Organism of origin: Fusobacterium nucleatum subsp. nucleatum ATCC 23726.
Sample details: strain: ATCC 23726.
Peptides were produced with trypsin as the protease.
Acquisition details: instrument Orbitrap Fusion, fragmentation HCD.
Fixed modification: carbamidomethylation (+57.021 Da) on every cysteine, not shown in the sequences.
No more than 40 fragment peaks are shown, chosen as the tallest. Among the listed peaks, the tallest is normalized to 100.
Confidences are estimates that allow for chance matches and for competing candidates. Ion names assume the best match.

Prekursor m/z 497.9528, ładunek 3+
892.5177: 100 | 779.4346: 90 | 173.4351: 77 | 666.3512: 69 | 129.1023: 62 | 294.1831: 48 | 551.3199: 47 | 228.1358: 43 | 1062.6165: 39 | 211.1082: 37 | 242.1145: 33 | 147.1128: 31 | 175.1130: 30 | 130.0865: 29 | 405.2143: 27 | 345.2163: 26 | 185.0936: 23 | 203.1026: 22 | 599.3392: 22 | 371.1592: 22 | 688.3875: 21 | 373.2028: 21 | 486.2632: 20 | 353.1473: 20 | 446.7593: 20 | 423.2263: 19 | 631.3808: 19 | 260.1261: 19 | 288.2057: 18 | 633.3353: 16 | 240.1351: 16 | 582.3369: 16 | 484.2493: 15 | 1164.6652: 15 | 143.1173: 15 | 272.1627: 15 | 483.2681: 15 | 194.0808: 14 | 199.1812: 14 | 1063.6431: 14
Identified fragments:
y1 +K 147.1128
y2 +F 294.1831
y3 +E 423.2263
y4 +K 551.3199
y5 +D 666.3512
y6 +L 779.4346
y7 +I 892.5177
y7(2+) 446.7593
y9 +GI 1062.6165
y10(2+) +T 582.3369
b2 +VQ 228.1358
y1-H2O 129.1023
y1-NH3 130.0865
y3-H2O 405.2143
y12-NH3(2+) 688.3875
b2-NH3 211.1082
internal-TT-H2O 185.0936
internal-TT 203.1026
internal-TTG-H2O 242.1145
internal-TTG 260.1261
internal-TGI 272.1627
Putative peptide: VQTTGIILDKEFK, probability 0.99
Elemental formula: C68H114N16O21
Mass error: +1.4 ppm
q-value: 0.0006
From protein: Autotransporter domain-containing protein (HMPREF0397_1414, D5RDX9)
Order not fixed by the main ion series: V1-Q2, G5-I6